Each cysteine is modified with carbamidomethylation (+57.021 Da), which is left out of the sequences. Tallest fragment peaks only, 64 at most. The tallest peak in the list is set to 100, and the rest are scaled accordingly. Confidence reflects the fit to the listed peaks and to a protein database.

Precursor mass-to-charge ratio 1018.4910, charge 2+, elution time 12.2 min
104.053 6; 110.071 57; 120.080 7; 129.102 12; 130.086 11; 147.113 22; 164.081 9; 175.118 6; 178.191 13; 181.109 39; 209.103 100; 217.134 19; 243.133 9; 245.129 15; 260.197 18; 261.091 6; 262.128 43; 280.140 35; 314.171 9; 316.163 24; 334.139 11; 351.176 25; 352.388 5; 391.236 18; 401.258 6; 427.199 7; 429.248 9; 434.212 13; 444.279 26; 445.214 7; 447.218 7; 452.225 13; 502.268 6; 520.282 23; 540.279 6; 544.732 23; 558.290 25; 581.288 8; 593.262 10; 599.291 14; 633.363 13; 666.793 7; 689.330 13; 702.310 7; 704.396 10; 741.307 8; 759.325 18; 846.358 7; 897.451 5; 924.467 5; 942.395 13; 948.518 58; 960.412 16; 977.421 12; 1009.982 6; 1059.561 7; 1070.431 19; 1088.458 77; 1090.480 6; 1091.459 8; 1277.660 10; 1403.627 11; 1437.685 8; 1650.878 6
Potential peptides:
1. HAAATFCSNQPFALEMIK (confident, 99%)
Mass error: +0.9 ppm; Order not fixed by the main ion series: H1-A2
Interpreted peaks:
147.113  y1
260.197  y2
391.236  y3
520.282  y4
633.363  y5
704.396  y6
948.518  y8
1277.660  y11
1437.685  y12
209.103  b2
280.140  b3
351.176  b4
452.225  b5
599.291  b6
759.325  b7
846.358  b8
960.412  b9
1088.458  b10
544.732  b10^2
593.262  b11^2
666.793  b12^2
1403.627  b13
702.310  b13^2
129.102  y1-H2O
130.086  y1-NH3
502.268  y4-H2O
1059.561  y9-NH3
262.128  b3-H2O
434.212  b5-H2O
581.288  b6-H2O
741.307  b7-H2O
942.395  b9-H2O
181.109  a2
1009.982  p-NH3^2
217.134  int(PF-CO)
243.133  int(LE)
245.129  int(PF)
261.091  int(EM)
314.171  int(ALE)
316.163  int(PFA)
429.248  int(PFAL)
445.214  int(ALEM)
558.290  int(PFALE)
689.330  int(PFALEM)
104.053  immonium M
110.071  immonium H
120.080  immonium F

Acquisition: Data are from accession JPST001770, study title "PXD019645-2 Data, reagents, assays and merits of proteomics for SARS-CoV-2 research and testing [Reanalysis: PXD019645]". The protein sample was treated with trypsin for digestion. Instrument = Orbitrap Fusion Lumos.